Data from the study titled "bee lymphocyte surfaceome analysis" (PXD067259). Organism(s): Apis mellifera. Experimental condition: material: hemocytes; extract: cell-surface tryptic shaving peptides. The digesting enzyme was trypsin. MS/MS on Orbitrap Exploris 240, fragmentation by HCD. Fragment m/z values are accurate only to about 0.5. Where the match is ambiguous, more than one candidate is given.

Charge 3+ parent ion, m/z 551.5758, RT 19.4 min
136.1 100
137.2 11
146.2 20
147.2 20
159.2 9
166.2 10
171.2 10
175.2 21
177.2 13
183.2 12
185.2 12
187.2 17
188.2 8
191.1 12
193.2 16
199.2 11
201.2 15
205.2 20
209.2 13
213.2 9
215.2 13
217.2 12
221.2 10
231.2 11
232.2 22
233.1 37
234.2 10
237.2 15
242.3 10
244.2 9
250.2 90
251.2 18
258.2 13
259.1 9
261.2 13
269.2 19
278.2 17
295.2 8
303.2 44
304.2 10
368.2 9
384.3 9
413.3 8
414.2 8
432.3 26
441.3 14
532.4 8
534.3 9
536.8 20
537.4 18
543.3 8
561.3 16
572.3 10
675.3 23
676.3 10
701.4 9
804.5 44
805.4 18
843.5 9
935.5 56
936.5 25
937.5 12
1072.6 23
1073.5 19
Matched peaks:
m/z 136.1: Y immonium
m/z 175.2: y_1
m/z 215.2: y_2-NH3
m/z 232.2: y_2
m/z 250.2: a_2
m/z 261.2: b_2-NH3
m/z 278.2: b_2
m/z 303.2: y_3
m/z 432.3: y_4
m/z 536.8: y_9^2
m/z 543.3: y_5-H2O
m/z 561.3: y_5
m/z 675.3: y_6
m/z 676.3: y_6 iso1
m/z 701.4: b_6-NH3
m/z 804.5: y_7
m/z 805.4: y_7 iso1
m/z 935.5: y_8
m/z 936.5: y_8 iso1
m/z 1072.6: y_9
m/z 1073.5: y_9 iso1
Candidates:
1. NYGFVHMENEEAGR, 0.99
PTMs: none | Mass error: +0.4 ppm | Intensity explained: 53% | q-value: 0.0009 | Organism: Apis mellifera | Measured neutral mass: 1651.706 Da | Order taken from the database: N1-Y2, G3-V5